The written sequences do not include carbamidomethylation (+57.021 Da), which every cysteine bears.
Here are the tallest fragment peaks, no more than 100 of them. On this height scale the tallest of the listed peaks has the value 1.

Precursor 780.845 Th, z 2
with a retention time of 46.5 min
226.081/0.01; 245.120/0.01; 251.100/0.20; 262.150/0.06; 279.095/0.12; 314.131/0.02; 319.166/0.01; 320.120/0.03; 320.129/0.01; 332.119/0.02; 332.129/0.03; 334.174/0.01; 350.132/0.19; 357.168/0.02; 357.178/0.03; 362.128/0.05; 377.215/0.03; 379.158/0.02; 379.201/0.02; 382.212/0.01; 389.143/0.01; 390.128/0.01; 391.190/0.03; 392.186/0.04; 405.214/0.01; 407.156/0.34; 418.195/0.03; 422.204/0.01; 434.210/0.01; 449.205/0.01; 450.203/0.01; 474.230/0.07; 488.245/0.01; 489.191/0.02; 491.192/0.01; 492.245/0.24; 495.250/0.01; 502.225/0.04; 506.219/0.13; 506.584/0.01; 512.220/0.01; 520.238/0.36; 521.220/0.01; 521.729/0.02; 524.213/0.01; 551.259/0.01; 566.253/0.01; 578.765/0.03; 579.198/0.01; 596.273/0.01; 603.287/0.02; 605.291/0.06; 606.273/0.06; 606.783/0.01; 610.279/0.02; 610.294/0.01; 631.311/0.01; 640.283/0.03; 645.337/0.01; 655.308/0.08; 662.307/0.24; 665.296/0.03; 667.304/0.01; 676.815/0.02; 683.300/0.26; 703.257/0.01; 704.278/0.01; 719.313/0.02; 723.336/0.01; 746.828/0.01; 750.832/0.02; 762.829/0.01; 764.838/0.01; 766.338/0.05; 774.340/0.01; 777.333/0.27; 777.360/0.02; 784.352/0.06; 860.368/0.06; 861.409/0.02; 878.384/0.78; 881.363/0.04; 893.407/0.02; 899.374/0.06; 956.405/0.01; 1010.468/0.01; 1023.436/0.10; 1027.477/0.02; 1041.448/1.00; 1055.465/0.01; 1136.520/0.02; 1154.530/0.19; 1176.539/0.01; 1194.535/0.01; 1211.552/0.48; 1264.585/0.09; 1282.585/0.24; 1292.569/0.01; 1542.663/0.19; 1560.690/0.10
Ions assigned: 262.150 (y2+ +SR), 391.190 (y3+ +E), 506.219 (y4+ +D), 605.291 (y5+ +V), 662.307 (y6+ +G), 777.333 (y7+ +D), 878.384 (y8+ +T), 1041.448 (y9+ +Y), 521.220 (y9++), 1154.530 (y10+ +L), 1211.552 (y11+ +G), 606.273 (y11++), 1282.585 (y12+ +A), 723.336 (y13++ +Y), 279.095 (b2+ +DY), 350.132 (b3+ +A), 407.156 (b4+ +G), 520.238 (b5+ +L), 683.300 (b6+ +Y), 784.352 (b7+ +T), 899.374 (b8+ +D), 956.405 (b9+ +G), 1055.465 (b10+ +V), 245.120 (y2-NH3+), 489.191 (y4-NH3+), 860.368 (y8-H2O+), 1023.436 (y9-H2O+), 512.220 (y9-H2O++), 1136.520 (y10-H2O+), 1194.535 (y11-NH3+), 1264.585 (y12-H2O+), 389.143 (b4-H2O+), 502.225 (b5-H2O+), 665.296 (b6-H2O+), 766.338 (b7-H2O+), 881.363 (b8-H2O+), 251.100 (a2+), 379.158 (a4+), 492.245 (a5+), 655.308 (a6+), 334.174 (internal-GLY), 405.214 (internal-YAGL)
First choice: DYAGLYTDGVDESR 99%
PTMs: none | Molecular formula: C66H97N17O27 | Theoretical neutral mass: 1559.6740 Da | Bonds covered: 12 of 13 | Protein: TonB-linked outer membrane protein, SusC/RagA family (SAMN05444388_11739, A0A1M5VFT2) | Protein positions: 273-286 | Precursor neutral mass: 1559.675 Da | Residues whose order the peaks leave open: S13-R14

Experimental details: Source organism: Flavobacterium johnsoniae. Recorded for this sample: medium: CYE medium. The proteins had been digested by trypsin. Instrument for these spectra: timsTOF Pro.